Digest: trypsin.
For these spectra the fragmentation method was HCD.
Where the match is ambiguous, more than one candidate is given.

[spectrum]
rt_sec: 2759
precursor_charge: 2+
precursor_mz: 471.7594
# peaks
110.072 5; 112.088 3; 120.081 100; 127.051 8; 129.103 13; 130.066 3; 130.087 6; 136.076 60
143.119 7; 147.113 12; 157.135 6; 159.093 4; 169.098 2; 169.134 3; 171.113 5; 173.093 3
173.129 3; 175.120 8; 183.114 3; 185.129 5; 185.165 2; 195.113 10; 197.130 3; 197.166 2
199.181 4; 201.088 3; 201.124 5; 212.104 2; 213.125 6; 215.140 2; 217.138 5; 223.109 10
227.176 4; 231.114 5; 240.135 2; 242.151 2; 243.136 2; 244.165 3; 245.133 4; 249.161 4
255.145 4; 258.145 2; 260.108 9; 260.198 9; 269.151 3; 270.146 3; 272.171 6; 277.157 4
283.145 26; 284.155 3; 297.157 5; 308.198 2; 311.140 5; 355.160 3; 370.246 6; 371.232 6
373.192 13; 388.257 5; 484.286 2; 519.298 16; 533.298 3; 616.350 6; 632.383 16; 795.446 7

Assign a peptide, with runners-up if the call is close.
* FYIMQLK 0.99

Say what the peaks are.
ion	m/z
y1	147.113
y2	260.198
y3	388.257
y4	519.298
y5	632.383
y6	795.446
b2	311.140
y1-H2O	129.103
y1-NH3	130.087
y3-H2O	370.246
y3-NH3	371.232
a2	283.145
internal-IM-CO	217.138
internal-QL	242.151
internal-IM	245.133
internal-YI-CO	249.161
internal-MQ	260.108
internal-YI	277.157
internal-IMQ	373.192
imm(F)	120.081
imm(Y)	136.076

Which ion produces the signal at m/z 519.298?
The peak at m/z 519.298 is the ion y4, which here means the last 4 residues (MQLK), charge 1+.

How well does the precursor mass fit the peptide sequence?
Theoretical m/z 471.7595; mass error -0.2 ppm.

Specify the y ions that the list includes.
y1, y2, y3, y4, y5 and y6.

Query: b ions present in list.
b2.